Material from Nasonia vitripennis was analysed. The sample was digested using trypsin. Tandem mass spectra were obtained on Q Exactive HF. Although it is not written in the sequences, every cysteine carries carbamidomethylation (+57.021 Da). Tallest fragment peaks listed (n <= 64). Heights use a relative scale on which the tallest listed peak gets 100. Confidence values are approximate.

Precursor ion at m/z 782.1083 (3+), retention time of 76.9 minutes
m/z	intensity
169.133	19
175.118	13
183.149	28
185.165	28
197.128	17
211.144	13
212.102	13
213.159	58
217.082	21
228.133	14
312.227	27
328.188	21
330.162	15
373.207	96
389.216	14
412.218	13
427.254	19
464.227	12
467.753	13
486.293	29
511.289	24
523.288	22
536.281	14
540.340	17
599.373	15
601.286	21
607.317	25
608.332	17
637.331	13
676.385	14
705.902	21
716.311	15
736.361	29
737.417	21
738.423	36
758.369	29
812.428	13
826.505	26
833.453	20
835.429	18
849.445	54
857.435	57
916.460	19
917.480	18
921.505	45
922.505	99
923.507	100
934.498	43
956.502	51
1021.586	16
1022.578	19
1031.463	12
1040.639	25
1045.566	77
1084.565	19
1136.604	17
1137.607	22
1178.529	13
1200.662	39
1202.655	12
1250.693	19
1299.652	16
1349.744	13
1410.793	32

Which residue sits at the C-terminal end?
Lysine, symbol K.

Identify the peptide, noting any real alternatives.
VPKGEPPQTPICTLNILLPEK (0.90)

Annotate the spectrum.
ion	m/z
y3	373.207
b17-17^2+	921.505
b9	934.498
y10	1200.662
y12	1410.793
y4	486.293
y7	826.505
y9	1040.639
b5	511.289
y12^2+	705.902
b8	833.453
a2	169.133
b9-17	917.480
b6	608.332
b2	197.128
y5	599.373
b9^2+	467.753
int(PKGE)	412.218
Looks chimeric with: KGSLEDQVVQTNPVLEAFGNAK/3 at m/z 782.07, with y4 389.216, y5 536.281, y6 607.317, y7 736.361, b7 758.369, y8 849.445, b8 857.435, b9 956.502, y10 1045.566, b10 1084.565, b12 1299.652